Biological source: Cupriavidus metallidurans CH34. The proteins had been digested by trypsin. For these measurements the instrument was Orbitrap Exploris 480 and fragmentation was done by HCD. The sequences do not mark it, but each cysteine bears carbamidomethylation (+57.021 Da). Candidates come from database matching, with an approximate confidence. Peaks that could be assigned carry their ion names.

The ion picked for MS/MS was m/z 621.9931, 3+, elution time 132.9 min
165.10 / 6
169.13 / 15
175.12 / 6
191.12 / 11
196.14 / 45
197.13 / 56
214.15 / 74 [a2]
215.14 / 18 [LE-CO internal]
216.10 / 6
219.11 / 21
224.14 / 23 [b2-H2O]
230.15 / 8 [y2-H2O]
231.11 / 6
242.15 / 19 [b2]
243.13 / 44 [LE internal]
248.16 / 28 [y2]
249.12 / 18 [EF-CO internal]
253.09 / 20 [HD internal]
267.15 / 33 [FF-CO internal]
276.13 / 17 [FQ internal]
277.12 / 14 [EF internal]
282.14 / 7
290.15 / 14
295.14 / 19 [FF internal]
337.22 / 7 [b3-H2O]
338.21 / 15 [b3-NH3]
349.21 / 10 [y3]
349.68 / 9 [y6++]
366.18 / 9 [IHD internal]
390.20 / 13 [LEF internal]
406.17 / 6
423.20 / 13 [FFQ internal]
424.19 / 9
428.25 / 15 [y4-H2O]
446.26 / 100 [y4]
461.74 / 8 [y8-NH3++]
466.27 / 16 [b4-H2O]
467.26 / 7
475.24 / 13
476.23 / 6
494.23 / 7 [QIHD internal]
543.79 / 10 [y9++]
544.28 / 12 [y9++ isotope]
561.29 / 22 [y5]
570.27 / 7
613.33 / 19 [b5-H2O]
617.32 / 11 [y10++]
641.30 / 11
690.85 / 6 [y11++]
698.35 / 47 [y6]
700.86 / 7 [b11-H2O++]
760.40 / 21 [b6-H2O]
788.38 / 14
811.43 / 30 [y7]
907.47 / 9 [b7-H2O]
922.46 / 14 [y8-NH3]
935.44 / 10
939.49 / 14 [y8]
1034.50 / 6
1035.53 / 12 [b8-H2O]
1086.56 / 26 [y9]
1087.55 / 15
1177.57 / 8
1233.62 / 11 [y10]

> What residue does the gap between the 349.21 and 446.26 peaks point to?
Observed 97.05, residue mass 97.05, matched to proline (P).

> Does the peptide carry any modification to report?
No.

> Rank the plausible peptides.
QILEFFFQIHDPTTK (confidence 99%)

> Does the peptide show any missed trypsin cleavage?
None.

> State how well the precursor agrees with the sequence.
A theoretical m/z of 621.9928 puts the error at +0.4 ppm.

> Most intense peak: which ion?
The ion observed at m/z 446.26 is y4. It represents the last 4 residues (PTTK), charge 1+.